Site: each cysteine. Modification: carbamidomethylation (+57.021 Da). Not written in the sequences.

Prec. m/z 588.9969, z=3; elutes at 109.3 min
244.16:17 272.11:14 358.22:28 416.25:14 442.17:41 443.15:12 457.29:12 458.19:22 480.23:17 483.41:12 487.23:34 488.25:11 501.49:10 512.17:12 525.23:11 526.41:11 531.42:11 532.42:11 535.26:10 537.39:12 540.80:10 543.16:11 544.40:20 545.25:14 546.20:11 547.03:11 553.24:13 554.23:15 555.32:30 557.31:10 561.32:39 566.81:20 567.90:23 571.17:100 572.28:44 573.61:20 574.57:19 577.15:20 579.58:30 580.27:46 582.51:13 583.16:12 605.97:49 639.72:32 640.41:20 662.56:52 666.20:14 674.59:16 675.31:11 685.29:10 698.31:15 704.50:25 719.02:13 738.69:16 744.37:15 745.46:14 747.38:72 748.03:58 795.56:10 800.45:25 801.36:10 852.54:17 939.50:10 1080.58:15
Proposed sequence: DGVGLLPTVLDVVENPK
P(correct): 99%
Mass error: +1.1 ppm; Matched intensity: 41%; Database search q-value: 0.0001; Protein match: D-methionine-binding lipoprotein MetQ (metQ, Q8X8V9); Residues: 159-175; Taxon: Escherichia coli
Labelled peaks: 747.38 y14 2+, 662.56 y12 2+, 605.97 y11 2+, 442.17 b5, 487.23 y4, 639.72 b13 2+, 555.32 b6, 358.22 y3, 704.50 b14 2+, 800.45 y7, 244.16 y2 or a3, 852.54 b9, 1080.58 b11, 272.11 b3, 719.02 y13 2+, 583.16 precursor-H2O 3+, 457.29 y8 2+, 443.15 b5 M+1, 483.41 b10 2+, 488.25 y4 M+1, 540.80 b11 2+, 685.29 y6, 801.36 y7 M+1, 557.31 y10 2+

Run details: Material from Escherichia coli was analysed. Sample details: method: C18 nanoLC, Orbitrap Fusion Lumos, positive mode, DDA CID. Protease: trypsin. Fragmentation used: CID. Fragment masses are of low resolution, good to about 0.5 m/z.